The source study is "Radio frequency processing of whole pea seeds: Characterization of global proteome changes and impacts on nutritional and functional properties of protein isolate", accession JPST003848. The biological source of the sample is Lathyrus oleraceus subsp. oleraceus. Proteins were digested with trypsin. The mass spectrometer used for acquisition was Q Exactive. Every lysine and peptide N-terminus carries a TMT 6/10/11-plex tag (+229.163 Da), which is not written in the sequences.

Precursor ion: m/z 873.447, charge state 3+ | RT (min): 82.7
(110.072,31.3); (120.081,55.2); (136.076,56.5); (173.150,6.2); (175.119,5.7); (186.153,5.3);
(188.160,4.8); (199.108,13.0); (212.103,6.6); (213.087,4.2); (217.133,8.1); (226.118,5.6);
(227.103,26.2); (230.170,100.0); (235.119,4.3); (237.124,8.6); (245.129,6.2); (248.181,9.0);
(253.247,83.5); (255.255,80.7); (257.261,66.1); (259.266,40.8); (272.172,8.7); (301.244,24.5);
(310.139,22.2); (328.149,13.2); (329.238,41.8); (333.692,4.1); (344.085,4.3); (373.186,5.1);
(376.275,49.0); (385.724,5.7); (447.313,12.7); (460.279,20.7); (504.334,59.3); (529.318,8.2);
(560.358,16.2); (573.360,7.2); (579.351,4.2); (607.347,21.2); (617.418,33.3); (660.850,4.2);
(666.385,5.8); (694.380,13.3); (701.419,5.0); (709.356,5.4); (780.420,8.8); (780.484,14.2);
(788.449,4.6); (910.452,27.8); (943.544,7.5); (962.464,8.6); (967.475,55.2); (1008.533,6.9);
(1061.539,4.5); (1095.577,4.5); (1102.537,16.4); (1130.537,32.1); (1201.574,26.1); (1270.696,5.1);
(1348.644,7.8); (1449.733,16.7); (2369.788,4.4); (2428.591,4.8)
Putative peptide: VMFSTDGYAFPETYYLGAK
How sure: 0.99
Theoretical neutral mass: 2617.3180 Da | Backbone bonds with an ion: 15 of 18 | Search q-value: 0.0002 | Protein: GS catalytic domain-containing protein (KIW84_062061, A0A9D4W628) | Protein's organism: Pisum sativum | Order not fixed by the main ion series: T5-D6, P11-T13
Ions assigned:
  230.17 intact tag
  504.33 y3
  136.08 immonium Y
  120.08 immonium F
  967.48 b7
  376.28 y1
  329.24 b1
  617.42 y4
  1130.54 b8
  910.45 b6
  227.10 PE internal
  1201.57 b9
  301.24 a1
  310.14 PET-H2O internal
  607.35 b3
  460.28 b2
  1102.54 a8
  780.48 y5
  694.38 b4
  328.15 PET internal
  199.11 PE-CO internal
  447.31 y2
  217.13 FP-CO internal
  1348.64 b10
  943.54 y6
  245.13 FP internal
  666.39 a4
  1270.70 y9
  579.35 a3